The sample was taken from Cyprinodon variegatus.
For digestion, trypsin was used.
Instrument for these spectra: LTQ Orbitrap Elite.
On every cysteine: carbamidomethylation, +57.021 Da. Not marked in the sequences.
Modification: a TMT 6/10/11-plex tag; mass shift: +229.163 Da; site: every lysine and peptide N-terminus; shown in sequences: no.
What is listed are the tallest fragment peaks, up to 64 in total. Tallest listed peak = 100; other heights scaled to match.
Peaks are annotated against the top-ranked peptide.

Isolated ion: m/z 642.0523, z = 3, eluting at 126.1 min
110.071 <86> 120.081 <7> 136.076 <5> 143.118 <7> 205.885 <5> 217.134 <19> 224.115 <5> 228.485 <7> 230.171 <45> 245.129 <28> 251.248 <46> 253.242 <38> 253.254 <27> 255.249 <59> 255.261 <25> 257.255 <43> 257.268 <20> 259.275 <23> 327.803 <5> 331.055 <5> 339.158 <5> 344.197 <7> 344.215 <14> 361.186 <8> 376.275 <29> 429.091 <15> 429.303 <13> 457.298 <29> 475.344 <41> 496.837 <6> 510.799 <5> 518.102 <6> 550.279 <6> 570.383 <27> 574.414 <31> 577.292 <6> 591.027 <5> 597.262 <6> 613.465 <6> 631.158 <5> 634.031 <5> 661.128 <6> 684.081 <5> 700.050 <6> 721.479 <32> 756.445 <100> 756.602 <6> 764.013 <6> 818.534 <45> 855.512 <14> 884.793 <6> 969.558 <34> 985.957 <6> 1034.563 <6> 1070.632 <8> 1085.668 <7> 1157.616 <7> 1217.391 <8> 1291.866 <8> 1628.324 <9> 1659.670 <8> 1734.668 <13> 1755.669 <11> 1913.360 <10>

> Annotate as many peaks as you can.
376.275 y1, 475.344 y2, 574.414 y3, 721.479 y4, 818.534 y5, 344.215 b1, 457.298 b2, 570.383 b3, 756.445 b5, 855.512 b6, 969.558 b7, 429.303 a2, 217.134 internal PF-CO, 245.129 internal PF, 344.197 internal PFV, 110.071 immonium H, 120.081 immonium F, 230.171 whole tag

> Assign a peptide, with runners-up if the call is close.
1) NILADVNHPFVVK, confident, 99%

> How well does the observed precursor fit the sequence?
Error +0.2 ppm vs. calculated m/z 642.0522.

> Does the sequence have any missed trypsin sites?
Missed cleavages: none.

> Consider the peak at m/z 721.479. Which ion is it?
The ion y4 gives the peak at m/z 721.479; it corresponds to the last 4 residues (FVVK), charge 1+.

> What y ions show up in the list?
y1, y2, y3, y4 and y5.